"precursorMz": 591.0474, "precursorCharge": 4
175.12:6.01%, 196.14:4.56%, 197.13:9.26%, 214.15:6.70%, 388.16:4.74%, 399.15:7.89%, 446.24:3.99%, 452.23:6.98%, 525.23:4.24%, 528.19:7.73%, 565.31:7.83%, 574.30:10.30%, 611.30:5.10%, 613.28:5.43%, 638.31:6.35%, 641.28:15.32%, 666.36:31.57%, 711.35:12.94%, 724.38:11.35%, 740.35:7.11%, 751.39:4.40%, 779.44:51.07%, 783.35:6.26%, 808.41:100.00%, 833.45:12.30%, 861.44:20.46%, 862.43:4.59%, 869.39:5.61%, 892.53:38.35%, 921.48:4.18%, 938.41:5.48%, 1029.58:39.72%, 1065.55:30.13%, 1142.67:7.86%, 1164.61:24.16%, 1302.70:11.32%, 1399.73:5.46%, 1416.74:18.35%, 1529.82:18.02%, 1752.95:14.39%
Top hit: AAPEGDELVESVVGSIPHQAAER
Certainty: 90%
Mods: none; Mass error: -0.1 ppm; Share of listed intensity explained: 38%; Bonds covered: 8 of 22; Precursor neutral mass: 2360.160 Da; Order not shown by the fragments: A1-L8, V9-V12, G14-I16, A20-E22
Explained peaks: y1 (175.12) | y4 (446.24) | y5 (574.30) | y6 (711.35) | y7 (808.41) | y10 (1065.55) | y11 (1164.61) | b8 (783.35) | PEGD internal (399.15) | PEGDE internal (528.19) | PEGDEL internal (641.28)
Likely interfering peptide: QLLNC[Carbamidomethyl]LHIITLYNR (3+, m/z 590.99): y3 (452.23) | y4 (565.31) | y5 (666.36) | y6 (779.44) | y7 (892.53) | y8 (1029.58) | y9 (1142.67) | y10 (1302.70) | y11 (1416.74) | y12 (1529.82)

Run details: Sample conditions: organism: Cuerna striata; material: spermatostyles (pooled from several males); extract: SDS-PAGE gel slice, in-gel tryptic digest; fraction: gel slice 3. The protease here was trypsin. Which instrument? Orbitrap Fusion Lumos.